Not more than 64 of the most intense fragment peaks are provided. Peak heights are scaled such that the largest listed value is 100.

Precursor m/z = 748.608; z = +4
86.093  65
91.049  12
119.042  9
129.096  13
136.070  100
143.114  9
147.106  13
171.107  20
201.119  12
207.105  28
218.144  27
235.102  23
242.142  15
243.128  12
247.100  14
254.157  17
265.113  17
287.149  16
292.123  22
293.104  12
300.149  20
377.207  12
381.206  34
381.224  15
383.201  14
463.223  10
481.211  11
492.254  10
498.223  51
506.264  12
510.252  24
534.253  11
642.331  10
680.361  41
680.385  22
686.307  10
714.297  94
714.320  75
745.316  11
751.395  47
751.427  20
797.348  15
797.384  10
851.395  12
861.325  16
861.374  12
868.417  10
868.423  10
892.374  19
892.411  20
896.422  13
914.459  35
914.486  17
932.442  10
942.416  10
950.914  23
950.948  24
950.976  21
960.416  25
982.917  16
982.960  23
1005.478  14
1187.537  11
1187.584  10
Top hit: RPEDTDM(ox)VIFRENTEDIYAGIEYAK (99%)
PTMs: oxidation on M7; Calculated monoisotopic mass: 2990.3968 Da; Bonds covered: 13 of 24; Protein match: Isocitrate dehydrogenase [NADP] (icd, P39126); Residues: 134-158; Neutral mass: 2990.403 Da; Residues the ladder does not order: R1-P2, T5-D6, I9-D16, G20-I21, A24-K25
What each peak is:
86.093  65 immonium L/I
91.049  12 ?
119.042  9 ?
129.096  13 ?
136.070  100 ?
143.114  9 ?
147.106  13 ?
171.107  20 ?
201.119  12 y2-NH3
207.105  28 ?
218.144  27 y2
235.102  23 ?
242.142  15 ?
243.128  12 ?
247.100  14 ?
254.157  17 b2
265.113  17 ?
287.149  16 ?
292.123  22 ?
293.104  12 ?
300.149  20 ?
377.207  12 ?
381.206  34 y3
381.224  15 ?
383.201  14 b3
463.223  10 ?
481.211  11 b4-NH3
492.254  10 y4-H2O
498.223  51 b4
506.264  12 ?
510.252  24 y4
534.253  11 ?
642.331  10 ?
680.361  41 y6
680.385  22 ?
686.307  10 a6
714.297  94 b6
714.320  75 ?
745.316  11 ?
751.395  47 y7
751.427  20 ?
797.348  15 ?
797.384  10 ?
851.395  12 ?
861.325  16 b7
861.374  12 ?
868.417  10 ?
868.423  10 ?
892.374  19 ?
892.411  20 ?
896.422  13 ?
914.459  35 y8
914.486  17 ?
932.442  10 ?
942.416  10 b8-H2O
950.914  23 ?
950.948  24 y16-H2O^2
950.976  21 ?
960.416  25 b8
982.917  16 b16^2
982.960  23 ?
1005.478  14 ?
1187.537  11 ?
1187.584  10 ?

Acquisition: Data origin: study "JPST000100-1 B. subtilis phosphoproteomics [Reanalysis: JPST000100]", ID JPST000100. The sample originates from Bacillus subtilis. Sample details: extract: phosphopeptide enrichment. The protease here was trypsin. The instrument in this experiment was TripleTOF 5600.